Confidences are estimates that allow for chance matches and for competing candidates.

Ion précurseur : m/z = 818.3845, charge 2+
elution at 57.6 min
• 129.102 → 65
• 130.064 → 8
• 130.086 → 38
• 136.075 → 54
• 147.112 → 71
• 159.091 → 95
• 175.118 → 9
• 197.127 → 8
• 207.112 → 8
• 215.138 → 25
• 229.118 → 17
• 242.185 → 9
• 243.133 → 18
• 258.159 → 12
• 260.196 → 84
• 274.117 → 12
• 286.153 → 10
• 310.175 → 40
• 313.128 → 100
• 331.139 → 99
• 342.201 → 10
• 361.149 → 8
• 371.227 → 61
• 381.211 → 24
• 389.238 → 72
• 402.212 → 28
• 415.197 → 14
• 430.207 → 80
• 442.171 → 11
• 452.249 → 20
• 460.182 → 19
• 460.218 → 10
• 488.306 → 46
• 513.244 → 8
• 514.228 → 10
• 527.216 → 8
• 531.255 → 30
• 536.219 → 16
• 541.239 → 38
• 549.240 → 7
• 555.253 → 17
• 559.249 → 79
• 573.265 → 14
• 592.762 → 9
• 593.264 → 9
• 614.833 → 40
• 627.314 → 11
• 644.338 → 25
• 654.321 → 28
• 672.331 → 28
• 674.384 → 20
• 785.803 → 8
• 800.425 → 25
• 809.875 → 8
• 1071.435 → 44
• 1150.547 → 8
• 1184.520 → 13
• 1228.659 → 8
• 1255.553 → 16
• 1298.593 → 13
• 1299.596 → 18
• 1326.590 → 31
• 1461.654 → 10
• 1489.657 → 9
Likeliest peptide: YNRDYETEIAAYK (confident, 99%)
Calculated mass: 1634.7577 Da | Mass error: -2.0 ppm | Taxon: Sparus aurata | Neutral mass: 1634.754 Da
Fragment assignments: y1 +K at 147.112, y2 +Y at 310.175, y3 +A at 381.211, y4 +A at 452.249, b4 at 549.240, b8 at 1071.435, b8++ at 536.219, b9 +I at 1184.520, b9++ at 592.762, b10 +A at 1255.553, b11 +A at 1326.590, b12 +Y at 1489.657, y1-H2O at 129.102, y1-NH3 at 130.086, y10-NH3++ at 593.264, b8-H2O++ at 527.216, a11 at 1298.593, a12 at 1461.654, parent-NH3++ at 809.875, immonium Y at 136.075, a11 M+1 at 1299.596

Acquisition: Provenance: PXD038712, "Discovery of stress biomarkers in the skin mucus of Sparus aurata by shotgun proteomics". Organism of origin: Sparus aurata. Conditions of this sample: material: skin mucus; treatment: hypoxia. Proteins were proteolysed with trypsin. For these measurements the instrument was Q Exactive.